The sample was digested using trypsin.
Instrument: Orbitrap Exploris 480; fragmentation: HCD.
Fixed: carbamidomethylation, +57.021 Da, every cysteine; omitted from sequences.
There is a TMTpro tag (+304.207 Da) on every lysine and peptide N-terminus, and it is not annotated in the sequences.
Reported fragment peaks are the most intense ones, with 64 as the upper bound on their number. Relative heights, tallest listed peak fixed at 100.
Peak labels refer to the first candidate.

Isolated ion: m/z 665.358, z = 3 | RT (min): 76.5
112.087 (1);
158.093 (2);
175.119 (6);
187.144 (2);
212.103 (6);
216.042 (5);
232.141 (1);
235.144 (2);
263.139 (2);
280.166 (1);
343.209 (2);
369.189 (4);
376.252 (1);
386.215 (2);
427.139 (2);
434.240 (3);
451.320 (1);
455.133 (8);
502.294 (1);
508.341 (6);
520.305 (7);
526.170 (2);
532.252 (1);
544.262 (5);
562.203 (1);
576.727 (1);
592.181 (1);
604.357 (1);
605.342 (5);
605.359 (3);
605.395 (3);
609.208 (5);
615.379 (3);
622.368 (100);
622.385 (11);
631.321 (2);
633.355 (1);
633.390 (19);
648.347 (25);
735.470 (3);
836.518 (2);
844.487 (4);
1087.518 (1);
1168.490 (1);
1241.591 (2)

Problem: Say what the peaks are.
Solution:
216.04 immonium Y(ph)
376.25 b1
451.32 y1
455.13 internal-PNY[Phospho]
502.29 b3-18
508.34 y2
520.31 b3
526.17 internal-PNY[Phospho]A
605.36 y3-17
605.40 a4
615.38 b4-18
622.39 y3
633.39 b4
735.47 y4
836.52 y5
844.49 b6
1087.52 b7
1241.59 b9-18

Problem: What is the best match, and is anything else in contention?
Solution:
1) AGSLPNY[Phospho]ATINGK: 0.99

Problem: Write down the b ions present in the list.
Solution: b1, b3, b4, b6 and b7.